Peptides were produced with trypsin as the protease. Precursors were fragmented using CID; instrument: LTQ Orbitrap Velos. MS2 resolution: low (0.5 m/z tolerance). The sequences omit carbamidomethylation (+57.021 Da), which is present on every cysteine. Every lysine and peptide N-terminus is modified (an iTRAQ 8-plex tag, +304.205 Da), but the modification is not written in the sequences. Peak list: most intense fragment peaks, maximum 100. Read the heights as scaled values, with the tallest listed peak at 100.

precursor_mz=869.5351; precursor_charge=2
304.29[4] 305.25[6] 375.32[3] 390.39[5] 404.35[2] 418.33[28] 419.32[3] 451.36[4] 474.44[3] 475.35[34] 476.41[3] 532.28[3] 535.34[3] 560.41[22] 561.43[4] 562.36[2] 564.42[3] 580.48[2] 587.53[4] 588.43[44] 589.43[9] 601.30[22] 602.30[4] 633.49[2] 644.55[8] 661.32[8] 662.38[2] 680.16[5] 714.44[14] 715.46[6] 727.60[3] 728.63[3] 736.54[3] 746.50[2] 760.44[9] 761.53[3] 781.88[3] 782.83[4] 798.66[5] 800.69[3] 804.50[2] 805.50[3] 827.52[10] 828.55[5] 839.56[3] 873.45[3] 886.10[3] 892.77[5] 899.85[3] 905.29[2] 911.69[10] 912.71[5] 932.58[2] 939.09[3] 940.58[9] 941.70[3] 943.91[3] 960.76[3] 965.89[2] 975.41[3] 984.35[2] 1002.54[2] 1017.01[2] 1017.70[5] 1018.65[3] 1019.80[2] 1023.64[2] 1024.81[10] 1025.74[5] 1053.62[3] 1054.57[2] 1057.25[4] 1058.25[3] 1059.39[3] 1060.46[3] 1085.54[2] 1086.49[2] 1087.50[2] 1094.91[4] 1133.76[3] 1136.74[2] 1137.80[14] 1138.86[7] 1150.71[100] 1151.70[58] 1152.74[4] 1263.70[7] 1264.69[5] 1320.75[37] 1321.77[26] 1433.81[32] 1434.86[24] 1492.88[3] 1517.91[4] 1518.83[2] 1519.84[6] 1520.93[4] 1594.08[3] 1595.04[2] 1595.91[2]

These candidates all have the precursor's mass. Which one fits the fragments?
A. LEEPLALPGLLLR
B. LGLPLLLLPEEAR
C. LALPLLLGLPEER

Candidate B.

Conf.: high, 90%
Assigned peaks: {"y3": 375.32, "a1": 390.39, "b1": 418.33, "b1 M+1": 419.32, "b2": 475.35, "b2 M+1": 476.41, "a3": 560.41, "b3": 588.43, "b3 M+1": 589.43, "y5": 601.30, "y5 M+1": 602.30, "y12^2": 661.32, "y6": 714.44, "y6 M+1": 715.46, "b5": 798.66, "y7": 827.52, "y7 M+1": 828.55, "b6": 911.69, "b6 M+1": 912.71, "y8": 940.58, "y8 M+1": 941.70, "b7": 1024.81, "b7 M+1": 1025.74, "y9": 1053.62, "y10-17": 1133.76, "b8": 1137.80, "b8 M+1": 1138.86, "y10": 1150.71, "y10 M+1": 1151.70, "y11": 1263.70, "y11 M+1": 1264.69, "y12": 1320.75, "y12 M+1": 1321.77, "b11": 1492.88}